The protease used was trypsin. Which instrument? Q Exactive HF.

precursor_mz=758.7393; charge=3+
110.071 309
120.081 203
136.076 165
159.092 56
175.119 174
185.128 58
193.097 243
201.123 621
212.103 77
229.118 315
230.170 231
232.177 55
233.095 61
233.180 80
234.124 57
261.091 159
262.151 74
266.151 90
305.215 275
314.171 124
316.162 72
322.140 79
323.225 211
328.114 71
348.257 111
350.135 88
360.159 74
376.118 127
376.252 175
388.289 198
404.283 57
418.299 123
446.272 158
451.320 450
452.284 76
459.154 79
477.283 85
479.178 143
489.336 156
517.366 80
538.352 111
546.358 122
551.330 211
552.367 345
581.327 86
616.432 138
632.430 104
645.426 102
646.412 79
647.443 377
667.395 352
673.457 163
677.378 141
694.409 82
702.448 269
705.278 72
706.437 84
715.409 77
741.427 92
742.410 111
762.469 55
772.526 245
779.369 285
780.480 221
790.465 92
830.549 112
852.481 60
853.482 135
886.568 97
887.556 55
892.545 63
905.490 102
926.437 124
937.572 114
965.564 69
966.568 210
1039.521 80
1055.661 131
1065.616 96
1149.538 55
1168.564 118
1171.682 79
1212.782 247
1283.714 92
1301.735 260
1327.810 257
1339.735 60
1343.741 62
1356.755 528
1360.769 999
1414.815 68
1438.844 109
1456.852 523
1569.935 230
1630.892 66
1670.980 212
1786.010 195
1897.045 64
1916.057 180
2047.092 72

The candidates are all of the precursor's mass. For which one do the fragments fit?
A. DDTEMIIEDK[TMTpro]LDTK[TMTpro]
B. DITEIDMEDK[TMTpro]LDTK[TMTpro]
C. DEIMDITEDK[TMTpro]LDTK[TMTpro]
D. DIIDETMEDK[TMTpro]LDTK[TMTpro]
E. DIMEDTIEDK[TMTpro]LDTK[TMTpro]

E; DIMEDTIEDK[TMTpro]LDTK[TMTpro].

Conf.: 0.99
Peaks accounted for:
  451.320 y1
  552.367 y2
  667.395 y3
  780.480 y4
  1212.782 y5
  1327.810 y6
  1456.852 y7
  1569.935 y8
  1670.980 y9
  1786.010 y10
  229.118 b2
  360.159 b3
  705.278 b6
  762.469 y4-H2O
  1438.844 y7-H2O
  1897.045 y11-H2O
  201.123 a2
  376.118 internal MED
  677.378 internal EDK[TMTpro]
  790.465 internal IEDK[TMTpro]
  305.215 intact tag